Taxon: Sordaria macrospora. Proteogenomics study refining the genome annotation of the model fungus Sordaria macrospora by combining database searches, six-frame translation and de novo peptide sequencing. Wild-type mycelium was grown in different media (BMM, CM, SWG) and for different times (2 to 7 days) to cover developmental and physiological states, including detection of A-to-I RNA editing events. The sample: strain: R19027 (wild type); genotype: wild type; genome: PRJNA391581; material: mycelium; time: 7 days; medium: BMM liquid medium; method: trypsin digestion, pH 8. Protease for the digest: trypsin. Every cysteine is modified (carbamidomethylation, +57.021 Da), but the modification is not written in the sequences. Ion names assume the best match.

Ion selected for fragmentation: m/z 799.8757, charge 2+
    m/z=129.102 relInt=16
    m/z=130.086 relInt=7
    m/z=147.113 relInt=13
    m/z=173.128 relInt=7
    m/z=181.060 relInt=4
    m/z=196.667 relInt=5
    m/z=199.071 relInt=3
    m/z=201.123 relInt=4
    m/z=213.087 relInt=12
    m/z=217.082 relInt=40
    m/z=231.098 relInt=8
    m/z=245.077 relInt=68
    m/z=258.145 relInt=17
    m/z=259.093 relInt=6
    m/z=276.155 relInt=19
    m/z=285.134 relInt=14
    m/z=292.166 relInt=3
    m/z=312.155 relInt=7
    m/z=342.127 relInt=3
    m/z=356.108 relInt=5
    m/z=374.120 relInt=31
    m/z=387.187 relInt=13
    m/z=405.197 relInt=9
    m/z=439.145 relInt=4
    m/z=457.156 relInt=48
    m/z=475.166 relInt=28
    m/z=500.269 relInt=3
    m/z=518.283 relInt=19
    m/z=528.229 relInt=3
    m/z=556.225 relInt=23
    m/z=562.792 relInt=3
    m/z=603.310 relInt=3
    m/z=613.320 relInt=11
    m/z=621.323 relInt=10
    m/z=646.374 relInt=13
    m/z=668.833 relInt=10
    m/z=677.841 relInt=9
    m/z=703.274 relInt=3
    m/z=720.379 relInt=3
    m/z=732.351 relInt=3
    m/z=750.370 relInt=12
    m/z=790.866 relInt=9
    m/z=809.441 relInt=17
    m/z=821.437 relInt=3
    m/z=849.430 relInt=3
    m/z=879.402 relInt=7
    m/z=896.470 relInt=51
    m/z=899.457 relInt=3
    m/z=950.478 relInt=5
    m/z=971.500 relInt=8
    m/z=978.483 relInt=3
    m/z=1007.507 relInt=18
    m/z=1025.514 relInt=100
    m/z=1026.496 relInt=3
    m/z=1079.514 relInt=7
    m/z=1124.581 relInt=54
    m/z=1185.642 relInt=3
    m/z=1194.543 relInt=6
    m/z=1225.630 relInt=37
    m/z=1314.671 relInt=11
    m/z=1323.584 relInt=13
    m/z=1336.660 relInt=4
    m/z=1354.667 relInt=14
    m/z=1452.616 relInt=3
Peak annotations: {"129.102": "y1-H2O", "130.086": "y1-NH3", "147.113": "y1", "173.128": "int. TV-CO", "201.123": "int. TV", "213.087": "int. ET-H2O", "217.082": "a2", "231.098": "int. ET", "245.077": "b2", "258.145": "y2-H2O", "259.093": "int. EE", "276.155": "y2", "292.166": "int. YK", "356.108": "b3-H2O", "374.120": "b3", "387.187": "y3-H2O", "405.197": "y3", "457.156": "b4-H2O", "475.166": "b4", "500.269": "y4-H2O", "518.283": "y4", "556.225": "b5-H2O", "562.792": "y9^2+", "613.320": "y10^2+", "646.374": "y5", "668.833": "y11-H2O^2+", "677.841": "y11^2+", "703.274": "b6", "790.866": "precursor-H2O^2+", "809.441": "y6", "896.470": "y7", "1007.507": "y8-H2O", "1025.514": "y8", "1124.581": "y9", "1194.543": "b10", "1225.630": "y10", "1323.584": "b11", "1336.660": "y11-H2O", "1354.667": "y11", "1452.616": "b12"}
What it could be:
* DEETVESYKIEEK [high, 99%]
Mods: none | Elemental formula: C68H107N15O29 | Calculated monoisotopic mass: 1597.7359 Da | Error: +0.6 ppm | Cleavages seen: 11 of 12 | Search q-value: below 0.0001 | From protein: UV excision repair protein RAD23 (SMACR_02013, A0A8S8ZUM0) | Observed mass: 1597.737 Da | Stretches of unproven order: D1-E2